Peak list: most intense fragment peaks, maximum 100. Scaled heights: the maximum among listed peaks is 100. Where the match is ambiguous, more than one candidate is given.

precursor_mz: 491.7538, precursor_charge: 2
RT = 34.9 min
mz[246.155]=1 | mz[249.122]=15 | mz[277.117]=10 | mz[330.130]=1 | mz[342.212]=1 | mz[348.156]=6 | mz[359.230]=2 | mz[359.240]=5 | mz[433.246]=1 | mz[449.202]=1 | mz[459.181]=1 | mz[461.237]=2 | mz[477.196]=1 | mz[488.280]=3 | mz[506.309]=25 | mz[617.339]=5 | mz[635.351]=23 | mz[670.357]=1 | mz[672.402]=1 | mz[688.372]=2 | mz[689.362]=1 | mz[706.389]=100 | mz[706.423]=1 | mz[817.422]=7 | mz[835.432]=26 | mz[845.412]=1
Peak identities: 246.155 y2, 359.240 y3, 506.309 y4, 635.351 y5, 706.389 y6, 835.432 y7, 277.117 b2, 348.156 b3, 477.196 b4, 342.212 y3-NH3, 617.339 y5-H2O, 688.372 y6-H2O, 689.362 y6-NH3, 817.422 y7-H2O, 249.122 a2, 449.202 a4, 330.130 int EAE, 461.237 int AEFL
Proposed peptide: FEAEFLAR
ID confidence: 99%
Alternative assignments: none in contention
Modifications: none
Calculated mass: 981.4920 Da
Bonds covered: 6 of 7
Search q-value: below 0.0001
Protein: ATP synthase subunit alpha (atpA, B8H5I2)
Order not shown by the fragments: A7-R8

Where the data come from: Organism: Caulobacter vibrioides NA1000. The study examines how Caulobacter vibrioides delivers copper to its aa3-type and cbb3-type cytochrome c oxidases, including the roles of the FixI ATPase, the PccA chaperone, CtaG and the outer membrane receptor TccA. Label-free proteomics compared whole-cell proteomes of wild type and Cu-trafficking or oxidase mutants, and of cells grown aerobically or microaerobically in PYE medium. Experimental condition: strain: NA1000; material: whole cells. Cleavage enzyme: trypsin. Spectrometer: timsTOF Pro.